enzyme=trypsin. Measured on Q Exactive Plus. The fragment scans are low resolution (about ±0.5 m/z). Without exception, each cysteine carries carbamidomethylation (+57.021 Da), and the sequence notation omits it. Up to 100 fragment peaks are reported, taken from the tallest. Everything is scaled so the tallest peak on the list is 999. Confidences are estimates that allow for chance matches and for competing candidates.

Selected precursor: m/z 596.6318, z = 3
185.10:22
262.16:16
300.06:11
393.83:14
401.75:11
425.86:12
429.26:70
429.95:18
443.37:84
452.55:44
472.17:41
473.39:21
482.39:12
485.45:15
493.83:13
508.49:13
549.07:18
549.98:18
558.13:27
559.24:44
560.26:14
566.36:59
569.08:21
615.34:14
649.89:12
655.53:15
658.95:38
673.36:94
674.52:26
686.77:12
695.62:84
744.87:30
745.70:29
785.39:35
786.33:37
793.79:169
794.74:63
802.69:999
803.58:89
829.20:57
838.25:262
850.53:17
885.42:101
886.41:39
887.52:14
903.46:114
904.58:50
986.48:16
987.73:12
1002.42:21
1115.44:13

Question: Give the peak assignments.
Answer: [(185.10, "b2"), (443.37, "b8++ or y8-H2O++"), (472.17, "y4"), (558.13, "b10++"), (559.24, "y5"), (560.26, "y5 iso1"), (658.95, "b12++"), (673.36, "y6"), (674.52, "y6 iso1"), (695.62, "y12++"), (744.87, "y13++"), (785.39, "y7-NH3"), (786.33, "b7"), (793.79, "y14-NH3++ or y14-H2O++"), (802.69, "y14++"), (838.25, "y15++"), (885.42, "b8"), (903.46, "y8"), (904.58, "y8 iso1"), (986.48, "b9"), (1002.42, "y9")]

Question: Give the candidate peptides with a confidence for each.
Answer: IADVSHYVTENSPIDK, 99%

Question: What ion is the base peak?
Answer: m/z 802.69 is labelled y14++, which refers to the last 14 residues (DVSHYVTENSPIDK), charge 2+.

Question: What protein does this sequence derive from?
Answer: Ribonuclease R (rnr, O32231), residues 287 to 302.

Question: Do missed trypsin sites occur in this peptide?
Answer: No missed sites.

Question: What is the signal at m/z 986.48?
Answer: The peak at m/z 986.48 is the ion b9, which here means the first 9 residues (IADVSHYVT), charge 1+.